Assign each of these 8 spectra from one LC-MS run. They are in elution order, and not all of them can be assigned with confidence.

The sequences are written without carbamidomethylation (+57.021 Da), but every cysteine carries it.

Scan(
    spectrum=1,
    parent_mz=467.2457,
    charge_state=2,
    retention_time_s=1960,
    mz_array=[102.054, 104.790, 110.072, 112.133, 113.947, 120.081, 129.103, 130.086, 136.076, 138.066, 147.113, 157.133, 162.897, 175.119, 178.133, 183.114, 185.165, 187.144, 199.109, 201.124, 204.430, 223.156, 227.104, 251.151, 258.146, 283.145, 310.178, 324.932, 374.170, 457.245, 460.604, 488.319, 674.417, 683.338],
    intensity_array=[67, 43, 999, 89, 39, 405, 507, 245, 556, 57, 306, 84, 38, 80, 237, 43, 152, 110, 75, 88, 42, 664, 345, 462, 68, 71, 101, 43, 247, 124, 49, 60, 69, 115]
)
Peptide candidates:
1) HLPEFYK [95%]
Modified residues: none | Molecular formula: C46H64N10O11 | Calculated monoisotopic mass: 932.4756 Da | Intensity explained: 78% | Residues whose order the peaks leave open: H1-L2, P3-E4
Peaks accounted for: 147.113 is y1, 310.178 is y2, 457.245 is y3, 683.338 is y5, 251.151 is b2, 129.103 is y1-H2O, 130.086 is y1-NH3, 223.156 is a2, 199.109 is internal PE-CO, 227.104 is internal PE, 374.170 is internal PEF, 102.054 is E immonium, 110.072 is H immonium, 120.081 is F immonium, 136.076 is Y immonium

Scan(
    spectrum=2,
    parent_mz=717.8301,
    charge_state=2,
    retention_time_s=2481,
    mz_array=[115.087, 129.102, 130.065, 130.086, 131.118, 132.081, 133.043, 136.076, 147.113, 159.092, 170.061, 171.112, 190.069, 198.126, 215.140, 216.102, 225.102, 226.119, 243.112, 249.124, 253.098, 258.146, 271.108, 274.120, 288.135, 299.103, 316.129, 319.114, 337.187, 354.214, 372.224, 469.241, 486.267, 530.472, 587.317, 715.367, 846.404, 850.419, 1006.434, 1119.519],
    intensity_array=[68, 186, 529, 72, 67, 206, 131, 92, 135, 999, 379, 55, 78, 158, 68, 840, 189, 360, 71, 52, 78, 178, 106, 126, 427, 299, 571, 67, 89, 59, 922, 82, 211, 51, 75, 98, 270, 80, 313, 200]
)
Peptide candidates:
1) WELCMQTNPQK [99%]
Modified residues: only the fixed ones | Molecular formula: C61H95N17O19S2 | Calculated monoisotopic mass: 1433.6432 Da | Intensity explained: 62% | Residues whose order the peaks leave open: W1-E2, P9-Q10
Peaks accounted for: 147.113 is y1, 372.224 is y3, 486.267 is y4, 587.317 is y5, 715.367 is y6, 846.404 is y7, 1006.434 is y8, 1119.519 is y9, 316.129 is b2, 129.102 is y1-H2O, 130.086 is y1-NH3, 258.146 is y2-NH3, 354.214 is y3-H2O, 469.241 is y4-NH3, 288.135 is a2, 198.126 is internal PQ-CO, 226.119 is internal PQ, 274.120 is internal LC, 133.043 is C(cam) immonium, 159.092 is W immonium

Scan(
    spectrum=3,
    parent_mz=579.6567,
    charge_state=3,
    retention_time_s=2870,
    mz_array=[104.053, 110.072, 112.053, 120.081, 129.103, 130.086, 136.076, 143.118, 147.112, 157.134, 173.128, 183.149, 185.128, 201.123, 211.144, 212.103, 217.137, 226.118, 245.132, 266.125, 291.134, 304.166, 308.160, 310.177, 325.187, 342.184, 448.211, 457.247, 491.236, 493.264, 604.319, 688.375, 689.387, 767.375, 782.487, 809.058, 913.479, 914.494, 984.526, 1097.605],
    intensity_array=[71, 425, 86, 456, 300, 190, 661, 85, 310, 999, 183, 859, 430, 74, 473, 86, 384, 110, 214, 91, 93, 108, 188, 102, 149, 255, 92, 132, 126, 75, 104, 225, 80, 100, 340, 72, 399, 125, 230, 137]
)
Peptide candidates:
1) ALNPIMIAPQHGAIYK [90%]
Modified residues: none | Molecular formula: C80H129N21O20S | Calculated monoisotopic mass: 1735.9443 Da | Intensity explained: 78% | Residues whose order the peaks leave open: A1-L2, N3-M6, P9-Q10, H11-I14
Peaks accounted for: 147.112 is y1, 310.177 is y2, 688.375 is y6, 913.479 is y8, 457.247 is y8^2, 984.526 is y9, 1097.605 is y10, 185.128 is b2, 129.103 is y1-H2O, 130.086 is y1-NH3, 157.134 is a2, 183.149 is internal PI-CO, 211.144 is internal PI, 212.103 is internal NP, 217.137 is internal IM-CO, 226.118 is internal PQ, 245.132 is internal IM, 266.125 is internal QH, 325.187 is internal LNP, 342.184 is internal PIM, 491.236 is internal PQHGA, 604.319 is internal PQHGAI, 104.053 is M immonium, 110.072 is H immonium, 136.076 is Y immonium

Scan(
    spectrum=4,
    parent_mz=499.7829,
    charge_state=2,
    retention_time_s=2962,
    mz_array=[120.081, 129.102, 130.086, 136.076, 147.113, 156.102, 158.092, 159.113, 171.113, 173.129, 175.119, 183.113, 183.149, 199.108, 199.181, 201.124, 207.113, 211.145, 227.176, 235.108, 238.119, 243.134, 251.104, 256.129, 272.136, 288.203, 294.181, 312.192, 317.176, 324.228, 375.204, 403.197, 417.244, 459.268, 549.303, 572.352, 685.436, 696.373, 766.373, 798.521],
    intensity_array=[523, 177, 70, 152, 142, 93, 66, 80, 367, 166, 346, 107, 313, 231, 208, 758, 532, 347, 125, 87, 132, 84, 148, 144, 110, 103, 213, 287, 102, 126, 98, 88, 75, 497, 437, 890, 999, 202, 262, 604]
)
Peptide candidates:
1) SFLIEYVK [85%]
Modified residues: none | Molecular formula: C49H75N9O13 | Calculated monoisotopic mass: 997.5484 Da | Intensity explained: 16% | Residues whose order the peaks leave open: S1-F2, L3-V7
Peaks accounted for: 147.113 is y1, 235.108 is b2, 129.102 is y1-H2O, 130.086 is y1-NH3, 207.113 is a2, 120.081 is F immonium, 136.076 is Y immonium
Likely interfering peptide: TPLLLGLNR/2 at m/z 498.81, with 175.119 is y1, 199.108 is b2, 312.192 is b3, 459.268 is y4, 572.352 is y5, 685.436 is y6, 798.521 is y7

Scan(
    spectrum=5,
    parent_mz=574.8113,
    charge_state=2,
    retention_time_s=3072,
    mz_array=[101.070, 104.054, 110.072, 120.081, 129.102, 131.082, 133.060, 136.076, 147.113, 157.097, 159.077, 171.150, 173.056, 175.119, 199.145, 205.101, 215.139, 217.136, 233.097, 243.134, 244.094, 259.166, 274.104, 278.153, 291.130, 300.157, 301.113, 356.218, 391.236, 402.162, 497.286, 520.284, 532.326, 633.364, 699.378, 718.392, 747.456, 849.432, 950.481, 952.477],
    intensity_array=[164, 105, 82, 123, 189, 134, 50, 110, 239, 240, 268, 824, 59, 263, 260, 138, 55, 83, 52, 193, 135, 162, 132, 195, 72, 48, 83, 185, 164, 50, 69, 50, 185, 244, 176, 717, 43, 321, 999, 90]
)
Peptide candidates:
1) VVTMGELMLR [99%]
Modified residues: none | Molecular formula: C49H89N13O14S2 | Calculated monoisotopic mass: 1147.6093 Da | Intensity explained: 54% | Residues whose order the peaks leave open: G5-E6, L7-L9
Peaks accounted for: 175.119 is y1, 532.326 is y4, 718.392 is y6, 849.432 is y7, 950.481 is y8, 199.145 is b2, 171.150 is a2, 205.101 is internal TM-CO, 215.139 is internal EL-CO, 233.097 is internal TM, 243.134 is internal EL, 300.157 is internal GEL, 104.054 is M immonium
Likely interfering peptide: TGDQILELMK/2 at m/z 574.31, with 147.113 is y1, 159.077 is b2, 274.104 is b3, 278.153 is y2, 391.236 is y3, 402.162 is b4, 520.284 is y4, 633.364 is y5

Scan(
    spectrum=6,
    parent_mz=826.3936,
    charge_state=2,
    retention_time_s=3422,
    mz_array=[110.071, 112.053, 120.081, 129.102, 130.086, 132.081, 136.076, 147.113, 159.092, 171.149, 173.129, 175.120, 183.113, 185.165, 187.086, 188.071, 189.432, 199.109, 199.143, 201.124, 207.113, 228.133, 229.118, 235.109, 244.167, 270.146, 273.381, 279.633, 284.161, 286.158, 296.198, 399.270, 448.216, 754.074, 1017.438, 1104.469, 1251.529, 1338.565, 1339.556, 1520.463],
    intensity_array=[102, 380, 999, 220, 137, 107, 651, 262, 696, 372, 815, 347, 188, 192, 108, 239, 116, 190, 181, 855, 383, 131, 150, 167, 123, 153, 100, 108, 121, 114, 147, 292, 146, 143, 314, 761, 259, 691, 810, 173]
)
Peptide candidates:
1) ISISFSGEQSYFMR [90%]
Modified residues: none | Molecular formula: C74H110N18O23S | Calculated monoisotopic mass: 1650.7712 Da | Intensity explained: 48% | Residues whose order the peaks leave open: I1-S2, G7-M13
Peaks accounted for: 175.120 is y1, 1017.438 is y8, 1104.469 is y9, 1251.529 is y10, 1338.565 is y11, 201.124 is b2, 183.113 is b2-H2O, 296.198 is b3-H2O, 173.129 is a2, 120.081 is F immonium, 136.076 is Y immonium

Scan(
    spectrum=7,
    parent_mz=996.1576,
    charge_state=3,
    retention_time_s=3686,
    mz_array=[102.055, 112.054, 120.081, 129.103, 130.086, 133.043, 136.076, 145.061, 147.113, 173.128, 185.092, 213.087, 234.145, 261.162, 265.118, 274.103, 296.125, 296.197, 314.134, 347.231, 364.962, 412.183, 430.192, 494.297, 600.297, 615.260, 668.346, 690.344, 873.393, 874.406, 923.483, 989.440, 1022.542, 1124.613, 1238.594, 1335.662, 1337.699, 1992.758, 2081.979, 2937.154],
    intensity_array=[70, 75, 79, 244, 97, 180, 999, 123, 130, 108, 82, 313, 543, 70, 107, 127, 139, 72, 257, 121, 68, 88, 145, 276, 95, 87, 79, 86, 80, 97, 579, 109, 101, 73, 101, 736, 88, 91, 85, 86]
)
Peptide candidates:
1) LSIGGSPGSSTGISGEYTPDTVSDNIFISK [60%]
Peaks accounted for: 147.113 is y1, 234.145 is y2, 347.231 is y3, 494.297 is y4, 923.483 is y8, 1022.542 is y9, 1335.662 is y12, 668.346 is y12^2, 129.103 is y1-H2O, 130.086 is y1-NH3, 296.197 is b3-H2O, 173.128 is a2, 145.061 is internal GS, 185.092 is internal SP, 213.087 is internal PD, 261.162 is internal IF, 265.118 is internal YT, 274.103 is internal SGE, 296.125 is internal TPD-H2O, 314.134 is internal TPD, 430.192 is internal SDNI, 615.260 is internal PDTVSD, 102.055 is E immonium, 120.081 is F immonium, 136.076 is Y immonium

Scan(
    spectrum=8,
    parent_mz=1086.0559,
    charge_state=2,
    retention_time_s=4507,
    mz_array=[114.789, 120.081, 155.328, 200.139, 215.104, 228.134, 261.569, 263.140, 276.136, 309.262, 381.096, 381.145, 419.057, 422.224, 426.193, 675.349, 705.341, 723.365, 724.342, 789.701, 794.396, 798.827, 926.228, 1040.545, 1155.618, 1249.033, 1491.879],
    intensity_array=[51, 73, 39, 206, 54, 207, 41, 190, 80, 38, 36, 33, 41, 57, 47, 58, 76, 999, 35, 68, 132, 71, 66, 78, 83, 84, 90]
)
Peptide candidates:
1) NLTDVEAFQLVFAPGFSTSK [90%]
Modified residues: none | Molecular formula: C100H151N23O31 | Calculated monoisotopic mass: 2170.0946 Da | Intensity explained: 64% | Residues whose order the peaks leave open: N1-L2, T3-L10, V11-F12, P14-F16, S17-K20
Peaks accounted for: 422.224 is y4, 723.365 is y7, 794.396 is y8, 1040.545 is y10, 228.134 is b2, 426.193 is b4-H2O, 200.139 is a2, 215.104 is internal DV, 276.136 is internal FQ, 120.081 is F immonium

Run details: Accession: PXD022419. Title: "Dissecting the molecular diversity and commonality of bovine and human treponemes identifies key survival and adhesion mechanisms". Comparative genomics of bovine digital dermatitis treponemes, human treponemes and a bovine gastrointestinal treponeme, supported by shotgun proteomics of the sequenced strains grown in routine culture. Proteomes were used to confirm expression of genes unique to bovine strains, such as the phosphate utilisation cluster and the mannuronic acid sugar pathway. Conditions of this sample: organism: Treponema pedis; material: cell pellet. enzyme=trypsin. The measurements were made on Q Exactive.